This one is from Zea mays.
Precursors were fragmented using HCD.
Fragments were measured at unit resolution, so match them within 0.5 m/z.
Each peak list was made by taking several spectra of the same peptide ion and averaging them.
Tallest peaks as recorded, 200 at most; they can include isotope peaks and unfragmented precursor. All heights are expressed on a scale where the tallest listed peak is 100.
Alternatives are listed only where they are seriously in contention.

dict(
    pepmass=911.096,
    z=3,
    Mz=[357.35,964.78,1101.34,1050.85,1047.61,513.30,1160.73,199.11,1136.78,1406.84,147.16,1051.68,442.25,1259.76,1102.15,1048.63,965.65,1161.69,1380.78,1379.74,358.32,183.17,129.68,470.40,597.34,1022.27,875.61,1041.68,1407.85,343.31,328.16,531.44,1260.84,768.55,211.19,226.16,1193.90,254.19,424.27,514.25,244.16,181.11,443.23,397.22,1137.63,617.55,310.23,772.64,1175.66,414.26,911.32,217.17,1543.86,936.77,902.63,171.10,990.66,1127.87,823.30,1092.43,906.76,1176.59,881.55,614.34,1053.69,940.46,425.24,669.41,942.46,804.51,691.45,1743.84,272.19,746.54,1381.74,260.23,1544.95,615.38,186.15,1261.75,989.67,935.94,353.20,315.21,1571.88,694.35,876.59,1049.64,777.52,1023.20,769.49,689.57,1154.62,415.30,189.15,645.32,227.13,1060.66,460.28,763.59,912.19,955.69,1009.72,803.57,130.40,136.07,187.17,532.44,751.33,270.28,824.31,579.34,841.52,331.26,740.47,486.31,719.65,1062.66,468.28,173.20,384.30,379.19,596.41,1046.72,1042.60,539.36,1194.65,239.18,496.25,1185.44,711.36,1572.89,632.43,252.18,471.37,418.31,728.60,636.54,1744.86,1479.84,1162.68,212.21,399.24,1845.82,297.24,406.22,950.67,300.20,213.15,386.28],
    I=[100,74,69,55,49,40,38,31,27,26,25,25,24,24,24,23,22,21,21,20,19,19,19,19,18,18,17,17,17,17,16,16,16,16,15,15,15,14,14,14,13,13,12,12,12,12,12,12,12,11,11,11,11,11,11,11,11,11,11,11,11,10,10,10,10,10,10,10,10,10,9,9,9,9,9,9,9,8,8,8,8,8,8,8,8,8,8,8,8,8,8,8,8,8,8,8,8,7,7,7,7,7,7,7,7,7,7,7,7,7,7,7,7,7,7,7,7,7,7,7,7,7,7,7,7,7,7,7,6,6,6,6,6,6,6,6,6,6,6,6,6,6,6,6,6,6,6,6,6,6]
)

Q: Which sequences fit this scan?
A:
* ESENATGDGPETHFVIGDEEFLPIK (prob. 98%)

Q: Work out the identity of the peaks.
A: 147.16 is y1, 189.15 is a2, 199.11 is b2-H2O, 217.17 is b2, 260.23 is y2, 328.16 is b3-H2O, 357.35 is y3, 358.32 is y3 iso1, 442.25 is b4-H2O, 460.28 is b4, 470.40 is y4, 471.37 is y4 iso1, 513.30 is b5-H2O, 614.34 is b6-H2O, 617.55 is y5, 632.43 is b6, 746.54 is y6, 772.64 is y13^2, 804.51 is b8, 823.30 is y14^2, 875.61 is y7, 876.59 is y7 iso1, 935.94 is y16^2, 940.46 is b10-H2O, 964.78 is y17^2, 990.66 is y8, 1022.27 is y18^2, 1047.61 is y9, 1048.63 is y9 iso1, 1050.85 is y19^2, 1101.34 is y20^2, 1136.78 is y21^2, 1160.73 is y10, 1161.69 is y10 iso1, 1193.90 is y22^2, 1259.76 is y11, 1260.84 is y11 iso1, 1406.84 is y12, 1407.85 is y12 iso1, 1543.86 is y13, 1544.95 is y13 iso1

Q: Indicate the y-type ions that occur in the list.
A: y1, y2, y3, y4, y5, y6, y7, y8, y9, y10, y11, y12, y13, y14, y16, y17, y18, y19, y20, y21 and y22.

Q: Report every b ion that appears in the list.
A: b2, b4, b6 and b8.

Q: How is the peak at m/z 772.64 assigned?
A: Ion y13^2 is the peak at m/z 772.64: the last 13 residues (HFVIGDEEFLPIK), charge 2+.

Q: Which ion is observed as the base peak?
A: You are looking at y3 at m/z 357.35, which corresponds to the last 3 residues (PIK), charge 1+.